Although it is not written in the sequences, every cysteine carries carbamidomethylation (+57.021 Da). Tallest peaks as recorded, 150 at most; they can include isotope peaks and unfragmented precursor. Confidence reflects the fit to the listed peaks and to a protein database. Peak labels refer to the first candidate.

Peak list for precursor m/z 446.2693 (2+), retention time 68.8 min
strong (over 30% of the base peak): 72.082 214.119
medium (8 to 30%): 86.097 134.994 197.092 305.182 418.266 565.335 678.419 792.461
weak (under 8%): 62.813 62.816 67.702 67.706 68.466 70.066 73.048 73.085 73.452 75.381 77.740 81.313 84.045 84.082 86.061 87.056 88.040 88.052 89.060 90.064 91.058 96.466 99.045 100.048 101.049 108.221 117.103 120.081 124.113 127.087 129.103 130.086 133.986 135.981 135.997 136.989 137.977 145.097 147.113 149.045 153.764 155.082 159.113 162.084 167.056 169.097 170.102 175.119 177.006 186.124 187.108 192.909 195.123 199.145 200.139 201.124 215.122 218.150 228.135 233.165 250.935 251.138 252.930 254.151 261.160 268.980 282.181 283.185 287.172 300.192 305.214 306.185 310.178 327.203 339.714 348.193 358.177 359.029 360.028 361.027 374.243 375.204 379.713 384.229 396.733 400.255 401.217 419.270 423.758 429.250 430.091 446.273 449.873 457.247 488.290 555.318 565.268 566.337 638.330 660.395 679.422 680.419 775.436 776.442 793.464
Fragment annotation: 147.11 y1 +K | 218.15 y2 +A | 305.18 y3 +S | 418.27 y4 +L | 565.34 y5 +F | 678.42 y6 +I | 339.71 y6++ | 792.46 y7 +N | 396.73 y7++ | 214.12 b2 +VN | 327.20 b3 +I | 129.10 y1-H2O | 130.09 y1-NH3 | 200.14 y2-H2O | 201.12 y2-NH3 | 287.17 y3-H2O | 400.26 y4-H2O | 775.44 y7-NH3 | 197.09 b2-NH3 | 310.18 b3-NH3 | 457.25 b4-NH3 | 186.12 a2 | 228.14 internal NI | 233.17 internal IF-CO | 261.16 internal IF | 348.19 internal FLS | 374.24 internal IFL | 375.20 internal NIF | 488.29 internal NIFL | 72.08 imm V | 84.08 imm K-NH3 | 86.10 imm L/I | 87.06 imm N | 120.08 imm F | 73.09 imm V isotope | 215.12 b2 isotope | 306.19 y3 isotope | 419.27 y4 isotope | 566.34 y5 isotope | 679.42 y6 isotope | 680.42 y6 2nd isotope | 776.44 y7-NH3 isotope | 793.46 y7 isotope
Best hit: VNIFLSAK
Probability correct: 99%
Competing matches: none close
Matched intensity: 74%
Backbone bonds with an ion: 7 of 7
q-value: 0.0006
From protein: Large ribosomal subunit protein eL24 (WBGene00096050, A0A454XUC7)
Measured neutral mass: 890.524 Da
Order taken from the database: none

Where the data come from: Species listed for the study: Caenorhabditis briggsae and Pristionchus pacificus. Sample details: material: whole animals (gravid adults); genotype: wild type; treatment: IgG control (rabbit IgG); time: adult; extract: immunoprecipitation. Protein digestion was performed with trypsin. Mass spectrometer Q Exactive Plus, fragmentation HCD.